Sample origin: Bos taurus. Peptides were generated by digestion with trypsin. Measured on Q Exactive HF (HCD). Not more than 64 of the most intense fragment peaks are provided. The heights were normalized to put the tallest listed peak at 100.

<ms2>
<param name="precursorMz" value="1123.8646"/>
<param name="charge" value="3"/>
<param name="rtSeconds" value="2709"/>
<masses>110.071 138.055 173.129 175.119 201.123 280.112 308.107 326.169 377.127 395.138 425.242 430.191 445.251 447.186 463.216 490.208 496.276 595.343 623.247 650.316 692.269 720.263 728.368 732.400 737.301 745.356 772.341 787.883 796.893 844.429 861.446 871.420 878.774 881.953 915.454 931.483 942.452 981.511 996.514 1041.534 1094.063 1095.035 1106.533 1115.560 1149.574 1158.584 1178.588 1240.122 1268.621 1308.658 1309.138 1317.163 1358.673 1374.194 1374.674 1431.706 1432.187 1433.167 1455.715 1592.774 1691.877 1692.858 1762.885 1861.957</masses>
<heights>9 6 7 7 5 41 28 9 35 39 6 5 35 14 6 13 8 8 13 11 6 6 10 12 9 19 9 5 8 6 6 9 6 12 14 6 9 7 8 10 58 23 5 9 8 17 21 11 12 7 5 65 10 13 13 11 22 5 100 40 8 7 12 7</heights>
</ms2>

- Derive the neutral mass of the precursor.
  By the relation M = (m/z − 1.00728) × 3, M is 3368.572 Da.

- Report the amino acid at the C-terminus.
  R (arginine).

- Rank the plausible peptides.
  #1 C[Carbamidomethyl]FSIDNPGYEPEVVAVHPGGETVAVGGADGNVR [confident]

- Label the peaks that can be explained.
  110.071	imm H
173.129	internal SI-CO
175.119	y1
201.123	internal SI
280.112	a2
308.107	b2
326.169	internal PEV
377.127	b3-H2O
395.138	b3
425.242	internal PEVV
430.191	internal SIDN
445.251	y4
447.186	internal PGYE
463.216	internal FSID
490.208	b4-H2O
496.276	internal PEVVA
595.343	internal PEVVAV
623.247	b5
720.263	b6-NH3
728.368	y16(2+)
737.301	b6
745.356	y8
787.883	y17-H2O(2+)
796.893	y17(2+)
844.429	y9
881.953	y19(2+)
915.454	y10
931.483	y20(2+)
996.514	y11-H2O
1094.063	y23(2+)
1115.560	y12
1149.574	y24-H2O(2+)
1158.584	y24(2+)
1240.122	y25(2+)
1268.621	y26(2+)
1308.658	y27-NH3(2+)
1317.163	y27(2+)
1358.673	y15
1374.194	y28(2+)
1431.706	y29(2+)
1455.715	y16
1592.774	y17
1691.877	y18
1762.885	y19
1861.957	y20

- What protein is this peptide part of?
  WD repeat-containing protein 1 (WDR1, Q2KJH4), residues 438 to 470.

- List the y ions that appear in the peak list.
  y1, y4, y8, y9, y10, y12, y15, y16, y17, y18, y19, y20, y23, y24, y25, y26, y27, y28 and y29.